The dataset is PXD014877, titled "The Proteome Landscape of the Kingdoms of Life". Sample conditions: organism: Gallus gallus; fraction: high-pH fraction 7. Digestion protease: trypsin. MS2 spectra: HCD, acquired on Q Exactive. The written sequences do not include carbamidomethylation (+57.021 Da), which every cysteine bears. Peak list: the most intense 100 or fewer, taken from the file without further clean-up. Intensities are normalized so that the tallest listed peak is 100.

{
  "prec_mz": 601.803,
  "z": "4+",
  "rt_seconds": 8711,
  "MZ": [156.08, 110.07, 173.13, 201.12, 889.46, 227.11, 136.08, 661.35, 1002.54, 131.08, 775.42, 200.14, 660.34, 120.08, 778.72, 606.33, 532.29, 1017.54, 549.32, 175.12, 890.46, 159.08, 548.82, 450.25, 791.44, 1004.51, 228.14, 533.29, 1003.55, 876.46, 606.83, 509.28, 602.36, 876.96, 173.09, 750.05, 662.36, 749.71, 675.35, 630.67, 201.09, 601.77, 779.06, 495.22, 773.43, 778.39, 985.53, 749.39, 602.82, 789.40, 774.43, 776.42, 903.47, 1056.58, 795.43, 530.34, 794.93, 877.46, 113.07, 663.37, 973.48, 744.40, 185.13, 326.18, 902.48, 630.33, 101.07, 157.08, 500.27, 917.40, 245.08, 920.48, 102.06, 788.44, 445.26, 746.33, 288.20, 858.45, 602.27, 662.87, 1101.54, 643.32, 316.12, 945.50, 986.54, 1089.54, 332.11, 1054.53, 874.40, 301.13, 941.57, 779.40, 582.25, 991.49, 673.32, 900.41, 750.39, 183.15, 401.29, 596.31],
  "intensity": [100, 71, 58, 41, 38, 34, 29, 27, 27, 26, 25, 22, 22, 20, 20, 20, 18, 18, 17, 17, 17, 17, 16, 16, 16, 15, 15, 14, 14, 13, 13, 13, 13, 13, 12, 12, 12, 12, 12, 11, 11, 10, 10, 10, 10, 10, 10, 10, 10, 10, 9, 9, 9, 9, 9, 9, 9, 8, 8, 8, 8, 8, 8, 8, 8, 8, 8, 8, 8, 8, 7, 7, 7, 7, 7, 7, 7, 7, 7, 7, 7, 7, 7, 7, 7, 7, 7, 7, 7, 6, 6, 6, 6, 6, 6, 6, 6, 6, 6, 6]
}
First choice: ASDELHYTYLDTFGRPVIVAH
Certainty: very high
Other possibilities: none close
Elemental formula: C110H162N28O33
Monoisotopic mass: 2403.1859 Da
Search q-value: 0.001
Termini: one end was not made by the enzyme
Peaks accounted for: y1+ 156.08 | immonium H 110.07 | y2+ 227.11 | immonium Y 136.08 | a2+ 131.08 | immonium F 120.08 | y20+++ isotope 778.72 | y11++ 606.33 | y10++ isotope 549.32 | b2+ 159.08 | y10++ 548.82 | y15++ 876.46 | y11++ isotope 606.83 | y15++ isotope 876.96 | y16+++ isotope 630.67 | y20+++ 2nd isotope 779.06 | int DELH 495.22 | y20+++ 778.39 | y19+++ 749.39 | y14++ isotope 795.43 | y14++ 794.93 | y15++ 2nd isotope 877.46 | y12++ isotope 663.37 | y13++ 744.40 | y3+ 326.18 | y16+++ 630.33 | y1+ isotope 157.08 | b8+ 917.40 | immonium E 102.06 | y12++ 662.87 | b19++ 1089.54 | int SDE 332.11 | y20+++ 3rd isotope 779.40